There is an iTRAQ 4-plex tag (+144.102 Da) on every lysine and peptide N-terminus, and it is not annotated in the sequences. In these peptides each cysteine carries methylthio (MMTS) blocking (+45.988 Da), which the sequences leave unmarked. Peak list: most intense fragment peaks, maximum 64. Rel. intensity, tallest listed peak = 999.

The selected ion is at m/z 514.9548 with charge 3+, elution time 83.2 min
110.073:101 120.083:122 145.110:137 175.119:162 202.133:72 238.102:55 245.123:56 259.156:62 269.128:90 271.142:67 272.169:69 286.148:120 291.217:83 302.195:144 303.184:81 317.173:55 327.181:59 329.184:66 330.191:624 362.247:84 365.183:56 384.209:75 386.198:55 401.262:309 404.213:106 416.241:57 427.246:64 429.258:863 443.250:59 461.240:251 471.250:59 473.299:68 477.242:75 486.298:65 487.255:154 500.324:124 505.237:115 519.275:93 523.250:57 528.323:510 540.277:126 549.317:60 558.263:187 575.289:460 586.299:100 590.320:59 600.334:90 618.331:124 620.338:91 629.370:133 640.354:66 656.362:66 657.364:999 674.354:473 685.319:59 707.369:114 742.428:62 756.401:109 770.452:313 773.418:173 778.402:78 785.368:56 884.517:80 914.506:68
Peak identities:
  145.110 whole tag
  175.119 y1
  202.133 b1
  286.148 y2-NH3
  302.195 a2
  330.191 b2
  401.262 a3
  429.258 b3
  461.240 y4
  528.323 b4
  558.263 y5-NH3
  575.289 y5
  629.370 a5
  640.354 b5-NH3
  657.364 b5
  674.354 y6
  756.401 y7-NH3
  770.452 b6
  773.418 y7
Peptide call: GQVVELVVNGTQR
Confidence: confident
Formula: C63[13C]3H115N20[15N]O21
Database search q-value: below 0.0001
Precursor neutral mass: 1541.843 Da

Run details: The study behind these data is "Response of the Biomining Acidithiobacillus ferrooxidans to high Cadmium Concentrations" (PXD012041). Origin (species): Acidithiobacillus ferrooxidans ATCC 53993. The sample: strain: ATCC 53993; material: cells; itraq mix: control (114), adapted to 100 mM CdSO4 (115), 60 min shock in 75 mM CdSO4 (116). Enzyme: trypsin. The peptides were measured on TripleTOF 5600.